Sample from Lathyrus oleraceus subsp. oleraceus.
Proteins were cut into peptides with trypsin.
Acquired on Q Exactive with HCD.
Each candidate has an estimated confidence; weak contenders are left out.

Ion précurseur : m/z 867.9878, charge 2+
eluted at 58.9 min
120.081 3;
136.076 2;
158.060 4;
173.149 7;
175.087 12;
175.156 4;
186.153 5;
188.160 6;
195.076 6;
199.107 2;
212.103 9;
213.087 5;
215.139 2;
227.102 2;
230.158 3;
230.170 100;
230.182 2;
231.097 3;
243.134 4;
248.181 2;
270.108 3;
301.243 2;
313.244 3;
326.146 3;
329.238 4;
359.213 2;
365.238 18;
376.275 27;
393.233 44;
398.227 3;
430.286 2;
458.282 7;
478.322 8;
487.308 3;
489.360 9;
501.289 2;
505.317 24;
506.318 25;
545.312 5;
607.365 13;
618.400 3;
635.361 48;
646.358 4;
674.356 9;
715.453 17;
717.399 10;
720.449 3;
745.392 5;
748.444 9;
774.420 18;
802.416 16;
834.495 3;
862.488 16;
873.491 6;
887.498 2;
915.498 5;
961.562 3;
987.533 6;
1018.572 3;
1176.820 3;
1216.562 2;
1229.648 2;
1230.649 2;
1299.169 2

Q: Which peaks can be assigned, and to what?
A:
ion	m/z
immonium Y	136.076
internal PD	213.087
internal IE-CO	215.139
tag ion	230.170
internal IE	243.134
internal GPD	270.108
a1	365.238
y1	376.275
b1	393.233
a2	478.322
y2-H2O	487.308
y2	505.317
b2	506.318
a3	607.365
b3	635.361
y4	717.399
a4	720.449
b4	748.444
y5	774.420
a5	834.495
b5	862.488
y6	873.491
b6	961.562
y7	987.533
b7	1018.572
y9	1229.648
b9	1230.649

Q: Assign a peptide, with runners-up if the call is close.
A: [+229.1629]-YIEINVGPDEK[+229.1629], probability 99%

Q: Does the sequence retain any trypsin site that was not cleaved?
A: No missed sites.

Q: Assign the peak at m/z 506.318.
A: Ion: b2. m/z: 506.318. Corresponds to the first 2 residues (YI), charge 1+.

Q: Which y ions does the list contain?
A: y1, y2, y4, y5, y6, y7 and y9.

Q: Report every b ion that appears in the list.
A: b1, b2, b3, b4, b5, b6, b7 and b9.